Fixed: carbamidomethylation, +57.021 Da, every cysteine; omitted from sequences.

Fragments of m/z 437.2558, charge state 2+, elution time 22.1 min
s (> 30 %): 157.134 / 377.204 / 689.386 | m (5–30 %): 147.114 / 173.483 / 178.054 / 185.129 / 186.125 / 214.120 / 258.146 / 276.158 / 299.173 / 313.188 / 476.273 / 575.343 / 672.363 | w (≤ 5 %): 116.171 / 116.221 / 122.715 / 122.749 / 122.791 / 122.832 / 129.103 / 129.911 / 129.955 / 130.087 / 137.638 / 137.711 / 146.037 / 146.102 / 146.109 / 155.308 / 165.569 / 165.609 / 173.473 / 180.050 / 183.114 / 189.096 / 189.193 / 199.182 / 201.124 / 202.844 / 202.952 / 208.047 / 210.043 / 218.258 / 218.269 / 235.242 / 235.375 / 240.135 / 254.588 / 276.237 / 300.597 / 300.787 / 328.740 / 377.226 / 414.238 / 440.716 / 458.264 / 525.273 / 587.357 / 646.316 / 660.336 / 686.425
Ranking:
1. AINVVTEK (secure)
Chemical formula: C38H68N10O13; Mass error: +0.4 ppm; Intensity explained: 70%; Bonds covered: 6 of 7; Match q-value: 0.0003; Protein match: Tryptophanase (tnaA, Q729Z3); Protein positions: 141-148; Neutral mass: 872.497 Da; Order taken from the database: A1-I2
Fragment annotation: {"147.114": "y(1) +K", "276.158": "y(2) +E", "377.204": "y(3) +T", "476.273": "y(4) +V", "575.343": "y(5) +V", "689.386": "y(6) +N", "185.129": "b(2) +AI", "299.173": "b(3) +N", "129.103": "y(1)-H2O", "130.087": "y(1)-NH3", "258.146": "y(2)-H2O", "458.264": "y(4)-H2O", "672.363": "y(6)-NH3", "157.134": "a(2)", "183.114": "internal-VT-H2O", "186.125": "internal-NV-CO", "201.124": "internal-VT", "214.120": "internal-NV", "313.188": "internal-NVV", "414.238": "internal-NVVT"}

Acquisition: Organism: Nitratidesulfovibrio vulgaris str. Hildenborough. Sample details: strain: Hildenborough DSM 644; material: whole cell pellet; treatment: no sulfamethoxazole; dose: 0 µM; medium: hydrogen, acetate, sulfate; time: day 31, late stationary phase; extract: tryptic digest of crude extract. The digest was prepared with trypsin. MS2 spectra: HCD, acquired on Orbitrap Fusion.